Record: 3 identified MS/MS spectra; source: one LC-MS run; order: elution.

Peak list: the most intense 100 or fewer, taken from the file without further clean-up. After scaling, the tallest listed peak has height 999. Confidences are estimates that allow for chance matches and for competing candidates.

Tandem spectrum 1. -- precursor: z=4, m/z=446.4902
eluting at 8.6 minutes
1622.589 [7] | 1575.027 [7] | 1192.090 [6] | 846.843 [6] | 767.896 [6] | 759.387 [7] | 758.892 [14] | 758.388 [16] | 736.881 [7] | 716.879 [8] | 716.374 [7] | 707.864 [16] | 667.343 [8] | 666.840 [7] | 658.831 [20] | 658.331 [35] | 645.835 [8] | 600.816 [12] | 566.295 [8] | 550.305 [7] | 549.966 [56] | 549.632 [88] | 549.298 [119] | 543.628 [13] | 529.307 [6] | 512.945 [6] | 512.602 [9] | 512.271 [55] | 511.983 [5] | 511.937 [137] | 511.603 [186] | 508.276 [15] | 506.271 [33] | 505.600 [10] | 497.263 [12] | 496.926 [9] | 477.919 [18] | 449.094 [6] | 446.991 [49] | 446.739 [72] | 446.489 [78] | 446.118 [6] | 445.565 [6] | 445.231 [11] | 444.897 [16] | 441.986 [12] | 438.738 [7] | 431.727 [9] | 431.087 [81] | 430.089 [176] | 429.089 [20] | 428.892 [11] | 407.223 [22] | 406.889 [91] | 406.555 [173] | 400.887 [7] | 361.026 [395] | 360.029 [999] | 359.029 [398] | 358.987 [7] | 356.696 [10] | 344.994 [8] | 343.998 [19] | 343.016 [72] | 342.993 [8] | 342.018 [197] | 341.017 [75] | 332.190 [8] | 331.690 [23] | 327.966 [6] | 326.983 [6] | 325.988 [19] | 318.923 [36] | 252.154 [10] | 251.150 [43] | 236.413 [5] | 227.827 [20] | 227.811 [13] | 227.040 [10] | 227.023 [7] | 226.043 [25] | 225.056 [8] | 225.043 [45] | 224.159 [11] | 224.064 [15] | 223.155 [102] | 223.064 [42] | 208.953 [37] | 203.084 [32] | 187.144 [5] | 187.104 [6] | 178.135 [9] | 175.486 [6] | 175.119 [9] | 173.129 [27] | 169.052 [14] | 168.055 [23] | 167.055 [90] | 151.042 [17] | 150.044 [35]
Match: HITVDGQRVDRPSFR
Match confidence: 0.90
Bond coverage: 9 of 14; Residues the ladder does not order: G6-R8, V9-D10, P12-F14
Assignments: y1 (175.119), a2 (223.155), a2 isotope (224.159), b2 (251.150), b2 isotope (252.154), y5++ (331.690), y5++ isotope (332.190), y10+++ (406.555), y10+++ isotope (406.889), y10+++ 2nd isotope (407.223), y7++ (438.738), prec-H2O++++ (441.986), prec++++ (446.489), prec++++ isotope (446.739), prec++++ 2nd isotope (446.991), y12+++ (477.919), y4 (506.271), y8-NH3++ (508.276), y13+++ (511.603), y13+++ isotope (511.937), y13+++ 2nd isotope (512.271), y13+++ 3rd isotope (512.602), y14+++ (549.298), y14+++ isotope (549.632), y14+++ 2nd isotope (549.966), y14+++ 3rd isotope (550.305), b5 (566.295), y10-NH3++ (600.816), y11-NH3++ (658.331), y11-NH3++ isotope (658.831), y11++ (666.840), y11++ isotope (667.343), y12-NH3++ (707.864), y12++ (716.374), y12++ isotope (716.879), y13-NH3++ (758.388), y13-NH3++ isotope (758.892), y13-NH3++ 2nd isotope (759.387)

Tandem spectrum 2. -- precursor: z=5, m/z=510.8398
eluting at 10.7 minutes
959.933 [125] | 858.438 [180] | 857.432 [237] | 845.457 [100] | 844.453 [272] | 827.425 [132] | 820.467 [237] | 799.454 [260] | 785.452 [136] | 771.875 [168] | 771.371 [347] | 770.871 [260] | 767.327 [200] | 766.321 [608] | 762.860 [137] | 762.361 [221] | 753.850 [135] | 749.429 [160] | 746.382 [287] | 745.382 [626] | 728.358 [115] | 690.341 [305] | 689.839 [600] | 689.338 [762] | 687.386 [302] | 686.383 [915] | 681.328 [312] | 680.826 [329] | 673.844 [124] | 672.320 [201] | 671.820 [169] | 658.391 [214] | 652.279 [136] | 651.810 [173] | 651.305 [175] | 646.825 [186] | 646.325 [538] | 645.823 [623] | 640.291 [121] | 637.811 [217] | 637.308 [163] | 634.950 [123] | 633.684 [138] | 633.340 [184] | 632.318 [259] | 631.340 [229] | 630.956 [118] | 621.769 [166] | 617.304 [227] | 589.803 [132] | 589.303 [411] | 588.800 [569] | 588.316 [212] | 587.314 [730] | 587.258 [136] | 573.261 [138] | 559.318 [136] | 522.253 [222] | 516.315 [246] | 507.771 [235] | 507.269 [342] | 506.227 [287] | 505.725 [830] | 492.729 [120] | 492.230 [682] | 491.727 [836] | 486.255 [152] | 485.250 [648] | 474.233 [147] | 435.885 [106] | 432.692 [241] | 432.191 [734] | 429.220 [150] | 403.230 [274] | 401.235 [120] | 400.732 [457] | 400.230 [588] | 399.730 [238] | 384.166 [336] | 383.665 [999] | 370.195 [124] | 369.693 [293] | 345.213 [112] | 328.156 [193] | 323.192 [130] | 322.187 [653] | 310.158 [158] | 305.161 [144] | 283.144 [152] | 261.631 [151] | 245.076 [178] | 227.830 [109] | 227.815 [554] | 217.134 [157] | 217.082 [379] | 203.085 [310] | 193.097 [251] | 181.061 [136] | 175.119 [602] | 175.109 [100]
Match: DEGGRHNPFYSNYRPQFYFR
Match confidence: 0.99
Bond coverage: 14 of 19; Residues the ladder does not order: D1-E2, G3-H6, P15-Q16
Assignments: y1 (175.119), a2 (217.082), b2 (245.076), y2-NH3 (305.161), y2 (322.187), y2 isotope (323.192), b7++ (383.665), b7++ isotope (384.166), y6++ (429.220), b8++ (432.191), b8++ isotope (432.692), y3 (485.250), y3 isotope (486.255), b9++ (505.725), b9++ isotope (506.227), y7++ (507.269), y7++ isotope (507.771), b10++ (587.258), y8++ (588.800), y8++ isotope (589.303), y8++ 2nd isotope (589.803), b11-H2O++ (621.769), y4 (632.318), y9-NH3++ (637.308), y9-NH3++ isotope (637.811), b16+++ (640.291), y9++ (645.823), y9++ isotope (646.325), y9++ 2nd isotope (646.825), b6 (652.279), y10-NH3++ (680.826), y10-NH3++ isotope (681.328), y10++ (689.338), y10++ isotope (689.839), y10++ 2nd isotope (690.341), y11-NH3++ (762.361), y11-NH3++ isotope (762.860), b7 (766.321), b7 isotope (767.327), y11++ (770.871), y11++ isotope (771.371), y11++ 2nd isotope (771.875), y6 (857.432), y6 isotope (858.438), b16++ (959.933)

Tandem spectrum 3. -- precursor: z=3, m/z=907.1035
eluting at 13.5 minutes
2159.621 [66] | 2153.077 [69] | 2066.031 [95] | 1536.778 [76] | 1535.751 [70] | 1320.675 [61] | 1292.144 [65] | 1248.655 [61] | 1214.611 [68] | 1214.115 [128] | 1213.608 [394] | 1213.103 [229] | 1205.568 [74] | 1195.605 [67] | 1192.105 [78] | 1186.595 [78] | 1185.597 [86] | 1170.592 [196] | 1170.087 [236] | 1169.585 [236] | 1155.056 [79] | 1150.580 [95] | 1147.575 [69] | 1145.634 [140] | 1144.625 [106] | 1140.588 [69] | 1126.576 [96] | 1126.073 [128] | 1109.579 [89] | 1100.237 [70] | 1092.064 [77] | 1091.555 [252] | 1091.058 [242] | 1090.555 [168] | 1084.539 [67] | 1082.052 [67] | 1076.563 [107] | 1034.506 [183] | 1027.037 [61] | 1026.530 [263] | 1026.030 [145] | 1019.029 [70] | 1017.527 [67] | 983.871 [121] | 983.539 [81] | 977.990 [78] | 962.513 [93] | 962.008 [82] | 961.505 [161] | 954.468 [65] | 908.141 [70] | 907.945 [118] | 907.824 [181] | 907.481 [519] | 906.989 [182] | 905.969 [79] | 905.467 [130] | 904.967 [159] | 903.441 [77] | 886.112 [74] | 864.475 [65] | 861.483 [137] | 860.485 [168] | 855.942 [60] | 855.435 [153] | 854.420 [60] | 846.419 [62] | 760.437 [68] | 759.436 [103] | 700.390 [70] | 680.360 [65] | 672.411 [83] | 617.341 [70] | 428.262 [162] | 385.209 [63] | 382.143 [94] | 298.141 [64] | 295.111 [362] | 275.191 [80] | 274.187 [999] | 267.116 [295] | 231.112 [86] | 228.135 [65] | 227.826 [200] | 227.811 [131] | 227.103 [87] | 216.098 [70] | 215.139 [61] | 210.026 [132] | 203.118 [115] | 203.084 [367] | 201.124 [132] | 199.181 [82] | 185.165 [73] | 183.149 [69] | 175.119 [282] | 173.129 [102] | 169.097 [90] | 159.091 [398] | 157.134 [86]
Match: M(+15.99)FSSAEELVNYIAENDVRFVDVR
Match confidence: 0.99
Bond coverage: 10 of 22; Residues the ladder does not order: M1-F2, N10-D21
Assignments: y1 (175.119), b2-CH4SO (231.112), a2 (267.116), y2 (274.187), y2 isotope (275.191), b2 (295.111), b3 (382.143), y5-H2O (617.341), y14++ (855.435), y14++ isotope (855.942), y15++ (904.967), y15++ isotope (905.467), y15++ 2nd isotope (905.969), y16++ (961.505), y16++ isotope (962.008), y16++ 2nd isotope (962.513), y17-NH3++ (1017.527), y17++ (1026.030), y17++ isotope (1026.530), y17++ 2nd isotope (1027.037), y18++ (1090.555), y18++ isotope (1091.058), y18++ 2nd isotope (1091.555), y18++ 3rd isotope (1092.064), y19++ (1126.073), y19++ isotope (1126.576), y20++ (1169.585), y20++ isotope (1170.087), y20++ 2nd isotope (1170.592), y21++ (1213.103), y21++ isotope (1213.608), y21++ 2nd isotope (1214.115), y21++ 3rd isotope (1214.611)

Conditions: Colonies lysed in urea or SDS loading buffer with heat, short SDS-PAGE stacking into one band, in-gel trypsin digestion, desalting; nanoLC C18 20-min gradient, Orbitrap Exploris 240 positive mode DDA. The sample: material: bacterial colonies isolated from retail chicken meat; medium: selective agar, microaerobic, 37 °C; extract: whole-cell lysate, in-gel trypsin digest. The peptides come from proteins digested with trypsin. The data come from Orbitrap Exploris 240.